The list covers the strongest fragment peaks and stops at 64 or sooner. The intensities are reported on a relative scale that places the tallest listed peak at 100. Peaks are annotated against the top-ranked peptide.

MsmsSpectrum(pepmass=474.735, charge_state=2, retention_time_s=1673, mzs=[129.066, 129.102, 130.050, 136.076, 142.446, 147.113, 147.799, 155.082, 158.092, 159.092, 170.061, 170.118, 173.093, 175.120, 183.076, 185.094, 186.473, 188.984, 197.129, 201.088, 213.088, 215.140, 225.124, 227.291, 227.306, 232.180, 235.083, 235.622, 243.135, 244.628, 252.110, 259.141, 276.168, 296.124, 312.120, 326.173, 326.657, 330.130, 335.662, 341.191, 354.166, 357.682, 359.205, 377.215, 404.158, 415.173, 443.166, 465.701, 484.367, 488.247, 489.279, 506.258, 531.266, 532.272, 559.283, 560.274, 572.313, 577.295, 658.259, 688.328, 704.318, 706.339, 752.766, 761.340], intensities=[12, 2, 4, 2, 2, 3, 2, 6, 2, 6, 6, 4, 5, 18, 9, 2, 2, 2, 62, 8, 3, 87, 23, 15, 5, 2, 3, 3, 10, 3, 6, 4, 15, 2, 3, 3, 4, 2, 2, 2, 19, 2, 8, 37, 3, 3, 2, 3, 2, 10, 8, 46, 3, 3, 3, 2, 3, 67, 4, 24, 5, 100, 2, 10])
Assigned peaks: 175.120 -> y1+ +R | 276.168 -> y2+ +T | 377.215 -> y3+ +T | 506.258 -> y4+ +E | 577.295 -> y5+ +A | 706.339 -> y6+ +E | 243.135 -> b2+ +EI | 158.092 -> y1-NH3+ | 259.141 -> y2-NH3+ | 359.205 -> y3-H2O+ | 488.247 -> y4-H2O+ | 244.628 -> y4-H2O++ | 559.283 -> y5-H2O+ | 560.274 -> y5-NH3+ | 688.328 -> y6-H2O+ | 225.124 -> b2-H2O+ | 354.166 -> b3-H2O+ | 215.140 -> a2+ | 173.093 -> EA-CO internal | 183.076 -> EA-H2O internal | 201.088 -> EA internal | 312.120 -> EAE-H2O internal | 330.130 -> EAE internal
Assignment: EIEAETTR, almost certain
Monoisotopic mass: 947.4560 Da; Intensity explained: 69%; Bond coverage: 6 of 7; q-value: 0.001; Stretches of unproven order: E1-I2

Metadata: The biological source of the sample is Arabidopsis thaliana. Conditions of this sample: strain: Col-0; material: seedlings, 7-day-old; extract: streptavidin pull-down of biotinylated proteins, on-bead trypsin digest. Digestion enzyme: trypsin. These are HCD spectra acquired on Orbitrap Exploris 480.